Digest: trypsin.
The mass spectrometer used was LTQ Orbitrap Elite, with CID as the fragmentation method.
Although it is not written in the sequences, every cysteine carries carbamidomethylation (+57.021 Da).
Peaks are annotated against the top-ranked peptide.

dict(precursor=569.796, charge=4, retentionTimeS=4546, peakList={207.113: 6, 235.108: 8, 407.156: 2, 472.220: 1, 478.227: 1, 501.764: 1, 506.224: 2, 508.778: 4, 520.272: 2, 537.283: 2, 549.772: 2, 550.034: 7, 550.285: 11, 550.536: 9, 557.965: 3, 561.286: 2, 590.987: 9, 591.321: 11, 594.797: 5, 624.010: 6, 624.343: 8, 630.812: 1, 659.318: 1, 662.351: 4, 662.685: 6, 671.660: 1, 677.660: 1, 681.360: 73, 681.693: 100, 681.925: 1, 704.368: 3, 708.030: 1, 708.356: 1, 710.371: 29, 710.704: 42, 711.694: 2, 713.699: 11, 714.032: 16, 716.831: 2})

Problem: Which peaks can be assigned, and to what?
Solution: [(520.27, "y14 3+"), (557.97, "y15 3+ +L"), (590.99, "y16 3+ +V"), (624.01, "y17 3+ +V"), (662.35, "y18 3+ +D"), (681.36, "y19 3+ +G"), (710.37, "y20 3+ +S"), (235.11, "b2 +FS"), (407.16, "b4 +GD"), (506.22, "b5 +V"), (508.78, "b10 2+"), (630.81, "b12 2+ +DE"), (207.11, "a2"), (478.23, "a5"), (591.32, "y16 3+ isotope"), (624.34, "y17 3+ isotope"), (662.69, "y18 3+ isotope"), (681.69, "y19 3+ isotope"), (710.70, "y20 3+ isotope")]

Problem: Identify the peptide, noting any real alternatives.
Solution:
1) FSGDVVLAARDEERGQTAVQK	99%

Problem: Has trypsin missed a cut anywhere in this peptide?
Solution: Cleavage did not occur after R10 and R14; the total is 2.

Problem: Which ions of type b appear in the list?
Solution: b2, b4, b5, b10 and b12.